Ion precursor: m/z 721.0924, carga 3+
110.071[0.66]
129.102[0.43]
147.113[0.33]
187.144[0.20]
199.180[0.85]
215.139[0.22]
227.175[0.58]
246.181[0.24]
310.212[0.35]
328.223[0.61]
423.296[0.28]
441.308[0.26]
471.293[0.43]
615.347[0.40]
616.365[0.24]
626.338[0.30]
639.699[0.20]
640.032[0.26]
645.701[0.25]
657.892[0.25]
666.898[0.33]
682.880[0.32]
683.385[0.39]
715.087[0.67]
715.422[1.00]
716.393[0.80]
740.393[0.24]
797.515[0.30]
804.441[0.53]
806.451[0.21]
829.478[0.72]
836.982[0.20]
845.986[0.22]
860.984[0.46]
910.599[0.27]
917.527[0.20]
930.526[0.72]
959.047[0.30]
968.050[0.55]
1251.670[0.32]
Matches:
  LLTLLKDLPSHTLTGSPQVK | 99%
Modifications: none
Matched intensity: 94%
Cleavages seen: 14 of 19
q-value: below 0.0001
Order not shown by the fragments: P9-H11, G15-S16, P17-Q18
Peaks accounted for:
110.071[0.66] [immonium H]
129.102[0.43] [y1-H2O]
147.113[0.33] [y1]
187.144[0.20] [LT-CO internal]
199.180[0.85] [a2]
215.139[0.22] [LT internal]
227.175[0.58] [b2]
246.181[0.24] [y2]
310.212[0.35] [b3-H2O]
328.223[0.61] [b3]
423.296[0.28] [b4-H2O]
441.308[0.26] [b4]
471.293[0.43] [y4]
615.347[0.40] [y6]
616.365[0.24] [?]
626.338[0.30] [y12++]
639.699[0.20] [?]
640.032[0.26] [?]
645.701[0.25] [y18+++]
657.892[0.25] [b12-H2O++]
666.898[0.33] [b12++]
682.880[0.32] [y13++]
683.385[0.39] [y13++ isotope]
715.087[0.67] [precursor-H2O+++]
715.422[1.00] [precursor-NH3+++]
716.393[0.80] [y7]
740.393[0.24] [y14++]
797.515[0.30] [b7]
804.441[0.53] [y15++]
806.451[0.21] [?]
829.478[0.72] [y8]
836.982[0.20] [b16-H2O++]
845.986[0.22] [b16++]
860.984[0.46] [y16++]
910.599[0.27] [b8]
917.527[0.20] [y17++]
930.526[0.72] [y9]
959.047[0.30] [y18-H2O++]
968.050[0.55] [y18++]
1251.670[0.32] [y12]

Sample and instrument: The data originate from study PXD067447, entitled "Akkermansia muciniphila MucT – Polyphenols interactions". Sampled organism(s): Akkermansia muciniphila ATCC BAA-835. Sample conditions: strain: MucT (ATCC BAA-835); material: cells; medium: basal medium; treatment: vehicle control; time: 21 h. The protease here was trypsin. Tandem mass spectra were obtained on Orbitrap Exploris 480 by means of HCD fragmentation.